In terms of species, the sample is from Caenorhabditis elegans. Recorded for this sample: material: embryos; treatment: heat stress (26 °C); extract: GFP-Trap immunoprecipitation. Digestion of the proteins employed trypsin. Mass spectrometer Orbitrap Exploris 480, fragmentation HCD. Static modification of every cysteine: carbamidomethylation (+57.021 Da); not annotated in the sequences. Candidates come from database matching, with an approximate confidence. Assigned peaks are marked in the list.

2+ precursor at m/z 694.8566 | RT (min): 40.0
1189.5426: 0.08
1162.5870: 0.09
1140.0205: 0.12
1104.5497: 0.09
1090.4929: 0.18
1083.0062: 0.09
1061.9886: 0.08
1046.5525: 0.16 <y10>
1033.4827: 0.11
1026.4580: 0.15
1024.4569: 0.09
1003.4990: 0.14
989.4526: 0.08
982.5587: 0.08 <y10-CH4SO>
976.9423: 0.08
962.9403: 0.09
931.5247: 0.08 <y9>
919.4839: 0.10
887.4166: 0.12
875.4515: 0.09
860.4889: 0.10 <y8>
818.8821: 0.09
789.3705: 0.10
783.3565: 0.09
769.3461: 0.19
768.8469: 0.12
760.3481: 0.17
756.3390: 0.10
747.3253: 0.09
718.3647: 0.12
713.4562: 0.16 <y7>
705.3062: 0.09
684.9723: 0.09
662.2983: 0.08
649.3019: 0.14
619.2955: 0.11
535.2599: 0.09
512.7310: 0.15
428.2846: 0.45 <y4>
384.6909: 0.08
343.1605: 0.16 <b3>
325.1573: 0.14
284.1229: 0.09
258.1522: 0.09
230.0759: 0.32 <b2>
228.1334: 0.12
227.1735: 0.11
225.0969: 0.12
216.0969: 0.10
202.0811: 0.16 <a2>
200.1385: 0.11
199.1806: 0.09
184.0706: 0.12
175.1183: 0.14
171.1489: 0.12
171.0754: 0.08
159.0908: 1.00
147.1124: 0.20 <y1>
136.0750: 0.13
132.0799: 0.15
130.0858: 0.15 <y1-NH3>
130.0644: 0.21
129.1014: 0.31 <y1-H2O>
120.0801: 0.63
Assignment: NDLDAM(+15.99)ATIPALK (secure)
Monoisotopic mass: 1387.7017 Da
Precursor error: -2.2 ppm
Explained intensity: 24%
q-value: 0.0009
Source protein: Exonuclease mut-7 (mut-7, P34607)
Neutral mass: 1387.699 Da
Order not shown by the fragments: N1-D2, A7-I9, P10-L12